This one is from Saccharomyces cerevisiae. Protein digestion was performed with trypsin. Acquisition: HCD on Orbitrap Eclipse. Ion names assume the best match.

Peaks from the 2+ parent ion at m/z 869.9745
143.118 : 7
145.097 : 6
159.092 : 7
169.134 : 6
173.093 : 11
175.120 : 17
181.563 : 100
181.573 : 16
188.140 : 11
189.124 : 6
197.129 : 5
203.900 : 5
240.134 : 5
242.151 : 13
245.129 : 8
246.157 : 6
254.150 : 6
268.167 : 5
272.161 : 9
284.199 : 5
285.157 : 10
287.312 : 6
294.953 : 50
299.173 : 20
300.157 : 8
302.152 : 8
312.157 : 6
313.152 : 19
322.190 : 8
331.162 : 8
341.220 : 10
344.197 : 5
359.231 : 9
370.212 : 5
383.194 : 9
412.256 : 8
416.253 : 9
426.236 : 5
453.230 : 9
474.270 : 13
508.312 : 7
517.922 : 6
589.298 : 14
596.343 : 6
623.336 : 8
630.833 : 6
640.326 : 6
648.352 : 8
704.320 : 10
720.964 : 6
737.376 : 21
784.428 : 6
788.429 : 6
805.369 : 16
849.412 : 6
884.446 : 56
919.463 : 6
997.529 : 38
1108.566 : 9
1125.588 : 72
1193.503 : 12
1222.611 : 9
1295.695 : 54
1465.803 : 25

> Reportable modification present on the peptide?
Yes. The peptide carries the following: acetylation on K6 and acetylation on K11.

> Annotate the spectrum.
ion	m/z
y1+ +R	175.120
y2+ +F	322.190
y3+ +M	453.230
y4+ +K[Acetyl]	623.336
y5+ +N	737.376
y6+ +F	884.446
y7+ +I	997.529
y8+ +Q	1125.588
y9+ +K[Acetyl]	1295.695
y9++	648.352
y11+ +GI	1465.803
b2+ +TA	173.093
b4+ +TG	331.162
y8-NH3+	1108.566
b4-H2O+	313.152
b5-H2O+	426.236
b6-H2O+	596.343
a2+	145.097
internal QI	242.151
internal TGI-H2O	254.150
internal TGI	272.161
internal IK[Acetyl]	284.199
internal NK[Acetyl]	285.157
internal K[Acetyl]Q	299.173
internal K[Acetyl]M	302.152
internal GIK[Acetyl]	341.220
internal IK[Acetyl]Q	412.256
Imm-K(ac)	143.118

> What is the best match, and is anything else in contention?
1. TATGIK[Acetyl]QIFNK[Acetyl]MFR (confidence 90%)

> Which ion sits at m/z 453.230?
The ion at m/z 453.230 is y3+, corresponding to the last 3 residues (MFR), charge 1+.

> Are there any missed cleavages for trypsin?
No.

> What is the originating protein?
Uncharacterized protein YDR476C (YDR476C, Q03362), residues 78 to 91.

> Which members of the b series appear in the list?
b2 and b4.